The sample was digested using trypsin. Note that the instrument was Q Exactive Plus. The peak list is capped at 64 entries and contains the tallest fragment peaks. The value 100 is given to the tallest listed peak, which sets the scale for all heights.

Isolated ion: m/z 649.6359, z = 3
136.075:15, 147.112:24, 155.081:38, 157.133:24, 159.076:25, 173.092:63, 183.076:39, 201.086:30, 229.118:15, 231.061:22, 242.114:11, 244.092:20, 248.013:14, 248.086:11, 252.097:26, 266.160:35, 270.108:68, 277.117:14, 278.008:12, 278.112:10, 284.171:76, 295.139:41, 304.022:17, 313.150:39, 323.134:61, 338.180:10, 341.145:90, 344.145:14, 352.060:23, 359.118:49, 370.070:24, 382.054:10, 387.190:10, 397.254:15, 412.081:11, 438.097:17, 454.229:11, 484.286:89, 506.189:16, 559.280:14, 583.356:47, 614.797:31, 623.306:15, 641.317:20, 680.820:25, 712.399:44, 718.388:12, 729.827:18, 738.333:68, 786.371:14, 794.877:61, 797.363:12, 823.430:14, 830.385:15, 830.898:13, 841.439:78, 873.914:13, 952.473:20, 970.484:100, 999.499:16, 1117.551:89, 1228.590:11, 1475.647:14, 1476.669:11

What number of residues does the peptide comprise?
Residue count: 17.

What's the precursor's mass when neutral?
A neutral mass of 1945.886 Da follows from (m/z − 1.00728) × 3.

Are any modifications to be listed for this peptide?
None.

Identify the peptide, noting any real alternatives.
1) EASALDDQFEEEVSIHK (prob. 99%)

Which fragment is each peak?
147.112 is y1, 284.171 is y2, 397.254 is y3, 484.286 is y4, 583.356 is y5, 712.399 is y6, 841.439 is y7, 970.484 is y8, 1117.551 is y9, 559.280 is y9++, 623.306 is y10++, 680.820 is y11++, 1475.647 is y12, 738.333 is y12++, 794.877 is y13++, 873.914 is y15++, 201.086 is b2, 266.160 is y2-H2O, 823.430 is y7-H2O, 952.473 is y8-H2O, 1228.590 is y10-NH3, 614.797 is y10-NH3++, 729.827 is y12-NH3++, 786.371 is y13-NH3++, 183.076 is b2-H2O, 270.108 is b3-H2O, 341.145 is b4-H2O, 454.229 is b5-H2O, 173.092 is a2, 159.076 is internal-AS, 229.118 is internal-LD, 231.061 is internal-DD, 244.092 is internal-DQ, 277.117 is internal-FE, 338.180 is internal-SIH, 344.145 is internal-LDD, 359.118 is internal-DDQ, 506.189 is internal-DDQF

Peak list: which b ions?
b2.